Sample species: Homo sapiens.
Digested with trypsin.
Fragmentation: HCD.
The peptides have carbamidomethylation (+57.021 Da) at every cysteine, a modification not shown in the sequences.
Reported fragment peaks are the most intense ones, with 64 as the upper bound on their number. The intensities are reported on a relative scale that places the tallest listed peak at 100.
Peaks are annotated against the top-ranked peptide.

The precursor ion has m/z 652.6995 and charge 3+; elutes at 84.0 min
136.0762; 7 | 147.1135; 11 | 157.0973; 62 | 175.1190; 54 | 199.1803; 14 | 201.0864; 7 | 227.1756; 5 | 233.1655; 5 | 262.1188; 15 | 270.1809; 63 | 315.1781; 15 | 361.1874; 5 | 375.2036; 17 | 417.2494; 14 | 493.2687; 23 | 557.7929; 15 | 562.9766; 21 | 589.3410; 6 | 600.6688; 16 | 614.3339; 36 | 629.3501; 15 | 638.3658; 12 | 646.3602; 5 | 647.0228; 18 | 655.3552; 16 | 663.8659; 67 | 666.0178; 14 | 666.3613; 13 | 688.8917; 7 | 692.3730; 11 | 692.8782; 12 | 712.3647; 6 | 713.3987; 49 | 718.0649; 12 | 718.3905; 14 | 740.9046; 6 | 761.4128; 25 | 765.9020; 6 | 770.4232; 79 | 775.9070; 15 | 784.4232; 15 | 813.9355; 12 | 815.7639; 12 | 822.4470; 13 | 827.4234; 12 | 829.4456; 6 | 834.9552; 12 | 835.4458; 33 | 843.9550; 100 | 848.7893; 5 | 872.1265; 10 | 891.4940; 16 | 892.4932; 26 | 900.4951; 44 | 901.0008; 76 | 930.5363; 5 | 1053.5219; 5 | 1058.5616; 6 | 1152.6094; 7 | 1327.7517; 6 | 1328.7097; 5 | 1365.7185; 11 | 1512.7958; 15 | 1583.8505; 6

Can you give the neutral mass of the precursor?
It is 1955.077 Da, since (m/z − 1.00728) × 3 gives that value.

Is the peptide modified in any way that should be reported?
Yes, as follows: carbamylation on the N-terminus.

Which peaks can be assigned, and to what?
175.1190 [y1]; 629.3501 [y6]; 315.1781 [y6^2]; 493.2687 [y9^2]; 557.7929 [y10^2]; 614.3339 [y11^2]; 663.8659 [y12^2]; 713.3987 [y13^2]; 770.4232 [y14^2]; 843.9550 [y15^2]; 562.9766 [y15^3]; 900.4951 [y16^2]; 600.6688 [y16^3]; 157.0973 [b1]; 270.1809 [b2]; 417.2494 [b3]; 1327.7517 [b11]; 891.4940 [b16^2]; 761.4128 [y14-H2O^2]; 834.9552 [y15-H2O^2]; 835.4458 [y15-NH3^2]; 647.0228 [precursor-NH3^3]; 201.0864 [EA internal]; 262.1188 [FN internal]; 361.1874 [FNV internal]; 375.2036 [LFN internal]; 901.0008 [y16^2 isotope]

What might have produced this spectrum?
(+43.01)-ILFNVVLEAREPGSGRR
P(correct): 99%